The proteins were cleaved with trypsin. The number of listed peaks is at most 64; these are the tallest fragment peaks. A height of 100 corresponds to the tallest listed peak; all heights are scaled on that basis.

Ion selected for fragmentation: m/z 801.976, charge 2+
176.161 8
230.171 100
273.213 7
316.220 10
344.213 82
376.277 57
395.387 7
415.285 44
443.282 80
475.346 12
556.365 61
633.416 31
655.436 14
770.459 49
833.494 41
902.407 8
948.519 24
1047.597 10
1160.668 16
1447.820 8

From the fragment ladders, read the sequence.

A precursor at m/z 801.976 with charge 2+ means a neutral mass of 1601.937 Da.

Stepping through the y ions from the C-terminus, beginning from water plus a proton (19.018):
y1 376.277: +357.259 = K(+229.16)
y2 475.346: +99.069 = V
y4 633.416: +158.070 = a gap consistent with A + S, or G + T
y6 833.494: +200.078 = a gap consistent with A + E
y7 948.519: +115.025 = D
y8 1047.597: +99.078 = V
y9 1160.668: +113.071 = L/I
Remaining mass between the last y ion and MH+: 442.28 = a gap consistent with G + R, or N + V, after taking off the terminal +229.16

b series, N-terminal residue first, counted from a proton (1.007):
b1 344.213: +343.206 = N with the terminal +229.16
b2 443.282: +99.069 = V
b3 556.365: +113.083 = L/I
b4 655.436: +99.071 = V
b5 770.459: +115.023 = D

These singly charged ions give only part of the sequence: (tmt)-NVLVD(200.078 Da)(158.070 Da)VK(tmt). Leu and Ile weigh the same, so both are written L.

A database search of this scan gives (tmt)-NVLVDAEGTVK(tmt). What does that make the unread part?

200.078 Da is AE, whose residues add up to 200.080.
158.070 Da is GT, whose residues add up to 158.069.
The whole peptide comes to 1601.939 Da, against 1601.937 measured.

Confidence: secure, 99%
Peak identities: [(230.171, "tag ion"), (344.213, "b1"), (443.282, "b2"), (556.365, "b3"), (376.277, "y1"), (770.459, "b5"), (415.285, "a2"), (833.494, "y6"), (633.416, "y4"), (948.519, "y7"), (1160.668, "y9"), (655.436, "b4"), (475.346, "y2"), (1047.597, "y8"), (316.220, "a1")]